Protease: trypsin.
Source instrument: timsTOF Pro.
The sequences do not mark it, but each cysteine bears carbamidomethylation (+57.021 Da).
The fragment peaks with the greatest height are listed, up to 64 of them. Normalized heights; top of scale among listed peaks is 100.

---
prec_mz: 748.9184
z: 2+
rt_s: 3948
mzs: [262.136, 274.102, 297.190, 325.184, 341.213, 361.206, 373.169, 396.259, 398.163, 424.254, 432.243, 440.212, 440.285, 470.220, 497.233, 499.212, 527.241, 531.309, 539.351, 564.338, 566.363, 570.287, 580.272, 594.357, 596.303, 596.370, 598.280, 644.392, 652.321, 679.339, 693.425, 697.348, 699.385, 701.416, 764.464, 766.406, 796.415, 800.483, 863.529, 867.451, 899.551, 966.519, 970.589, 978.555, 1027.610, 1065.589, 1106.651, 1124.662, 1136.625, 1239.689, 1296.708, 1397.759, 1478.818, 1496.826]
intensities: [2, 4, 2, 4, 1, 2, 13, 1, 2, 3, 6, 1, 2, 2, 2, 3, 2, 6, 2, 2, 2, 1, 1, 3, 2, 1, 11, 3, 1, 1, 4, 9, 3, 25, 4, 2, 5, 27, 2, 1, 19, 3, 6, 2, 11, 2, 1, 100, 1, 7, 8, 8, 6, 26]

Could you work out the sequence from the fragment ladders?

The 2+ precursor ion, m/z 748.9184, has neutral mass 1495.822 Da.

y series, C-terminal end first, starting from the mass of water plus a proton (19.018):
y2 262.136: +243.118 = possibly D + K, or G + W, or R + S (order not shown)
y3 361.206: +99.070 = V
y4 432.243: +71.037 = A
y5 531.309: +99.066 = V
y6 644.392: +113.083 = L/I
y7 701.416: +57.024 = G
y8 800.483: +99.067 = V
y9 899.551: +99.068 = V
y10 970.589: +71.038 = A
y11 1027.610: +57.021 = G
y12 1124.662: +97.052 = P
y13 1239.689: +115.027 = D
y14 1296.708: +57.019 = G
y15 1397.759: +101.051 = T
Step from the final y ion to the whole peptide (MH+): 99.07 = V

Series: b; read from: N-terminus; start: a proton (1.007):
b? 373.169: +372.162 = maybe W + W
b? 470.220: +97.051 = P
b? 527.241: +57.021 = G
b? 598.280: +71.039 = A
b? 697.348: +99.068 = V
b? 796.415: +99.067 = V
b? 966.519: +170.104 = possibly A + V, or G + L/I (order not shown)
b? 1065.589: +99.070 = V
b? 1136.625: +71.036 = A
Delta mass, final b ion to full peptide (MH+ minus water): 342.19 = possibly R + W (order not shown)

That gives VTGDPGAVVGLVAV[gap 243.118]; these steps do not settle the rest. L is written for L/I.

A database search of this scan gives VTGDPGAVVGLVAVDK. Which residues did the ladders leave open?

- DK: calculated 243.122, observed 243.118
Calculated mass 1495.825 Da; observed 1495.822 Da.

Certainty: confident
Ion assignments: 262.136 [y2], 274.102 [int(TGD)], 325.184 [int(PGAV)], 361.206 [y3], 373.169 [b4], 424.254 [int(PGAVV)], 432.243 [y4], 470.220 [b5], 527.241 [b6], 531.309 [y5], 570.287 [a7], 580.272 [b7-H2O], 598.280 [b7], 644.392 [y6], 679.339 [b8-H2O], 697.348 [b8], 699.385 [y15^2+], 701.416 [y7], 796.415 [b9], 800.483 [y8], 899.551 [y9], 966.519 [b11], 970.589 [y10], 1027.610 [y11], 1065.589 [b12], 1106.651 [y12-H2O], 1124.662 [y12], 1136.625 [b13], 1239.689 [y13], 1296.708 [y14], 1397.759 [y15], 1496.826 [prec]